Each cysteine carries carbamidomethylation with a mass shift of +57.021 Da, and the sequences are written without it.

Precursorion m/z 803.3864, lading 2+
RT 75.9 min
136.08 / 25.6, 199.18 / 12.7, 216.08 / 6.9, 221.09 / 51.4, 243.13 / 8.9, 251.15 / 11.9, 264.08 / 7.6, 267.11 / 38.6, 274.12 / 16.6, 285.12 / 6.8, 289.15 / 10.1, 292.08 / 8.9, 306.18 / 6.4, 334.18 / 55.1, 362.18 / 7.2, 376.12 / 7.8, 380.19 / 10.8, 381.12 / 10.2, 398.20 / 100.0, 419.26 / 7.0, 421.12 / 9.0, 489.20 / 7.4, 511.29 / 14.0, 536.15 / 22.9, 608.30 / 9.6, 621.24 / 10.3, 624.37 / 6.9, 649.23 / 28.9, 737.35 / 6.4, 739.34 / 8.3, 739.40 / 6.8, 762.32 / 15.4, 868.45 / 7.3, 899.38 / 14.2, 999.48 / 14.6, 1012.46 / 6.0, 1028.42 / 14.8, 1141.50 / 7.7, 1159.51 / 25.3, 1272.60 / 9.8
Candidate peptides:
  YGIICMEDLIHEI	0.99
Modifications: only the fixed ones
Molecular formula: C71H112N16O22S2
Precursor error: +0.2 ppm
Explained intensity: 72%
Cleavages seen: 8 of 12
Order taken from the database: Y1-G2, M6-E7, H11-I13
Annotated peaks: {"y3": 398.20, "b3": 334.18, "b2": 221.09, "int(HE)": 267.11, "immonium Y": 136.08, "y9": 1159.51, "int(CMED)": 536.15, "int(IC)": 274.12, "y8": 999.48, "y4": 511.29, "int(IH)": 251.15, "y3-18": 380.19, "y10": 1272.60, "int(CME)": 421.12, "y2-18": 243.13, "int(CM)": 292.08, "int(MED)": 376.12, "y9-18": 1141.50, "int(CM-28)": 264.08, "int(MEDL)": 489.20, "y5": 624.37, "y6": 739.40, "a3": 306.18}

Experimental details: In terms of species, the sample is from Homo sapiens. Sample details: clinical group: histologically normal; time: adult; material: CD4+ T cells; extract: basic reversed-phase peptide fractionation; method: basic reversed-phase fractionation, LTQ Orbitrap Elite; fraction: 22. Fragmentation method: HCD.